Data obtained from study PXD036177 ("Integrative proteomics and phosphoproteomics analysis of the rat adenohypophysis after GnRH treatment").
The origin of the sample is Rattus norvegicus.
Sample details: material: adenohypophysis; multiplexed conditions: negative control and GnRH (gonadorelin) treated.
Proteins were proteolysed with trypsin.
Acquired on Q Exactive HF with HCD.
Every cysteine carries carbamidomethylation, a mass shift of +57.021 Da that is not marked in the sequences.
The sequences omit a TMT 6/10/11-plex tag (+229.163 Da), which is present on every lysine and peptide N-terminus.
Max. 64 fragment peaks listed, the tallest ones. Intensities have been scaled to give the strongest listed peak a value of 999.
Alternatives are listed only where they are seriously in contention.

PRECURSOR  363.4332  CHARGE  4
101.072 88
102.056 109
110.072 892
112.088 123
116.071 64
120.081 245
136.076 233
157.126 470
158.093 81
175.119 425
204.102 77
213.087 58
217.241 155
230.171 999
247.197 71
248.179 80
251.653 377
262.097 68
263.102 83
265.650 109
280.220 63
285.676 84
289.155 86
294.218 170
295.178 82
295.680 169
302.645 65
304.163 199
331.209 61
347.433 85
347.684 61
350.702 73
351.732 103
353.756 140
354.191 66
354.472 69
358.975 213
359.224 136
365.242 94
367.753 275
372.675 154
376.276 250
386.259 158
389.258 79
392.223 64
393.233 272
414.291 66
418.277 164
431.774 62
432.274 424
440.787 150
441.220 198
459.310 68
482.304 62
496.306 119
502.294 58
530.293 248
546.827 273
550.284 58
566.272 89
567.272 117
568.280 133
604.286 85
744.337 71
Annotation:
102.06 immonium E
110.07 immonium H
112.09 immonium R-NH3
136.08 immonium Y
158.09 y1-NH3+
175.12 y1+
230.17 whole tag
265.65 b2++
302.65 y4++
304.16 y2+
347.43 precursor-CH4SO++++
347.68 precursor-CH4SO++++ isotope
350.70 b4++
365.24 a1+
393.23 b1+
441.22 y3+
502.29 a2+
530.29 b2+
604.29 y4+
Possible sequences:
1. YHLGM[+15.9949]YHER, probability 99%
Error: +0.7 ppm; Share of listed intensity explained: 42%; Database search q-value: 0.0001; Precursor neutral mass: 1449.704 Da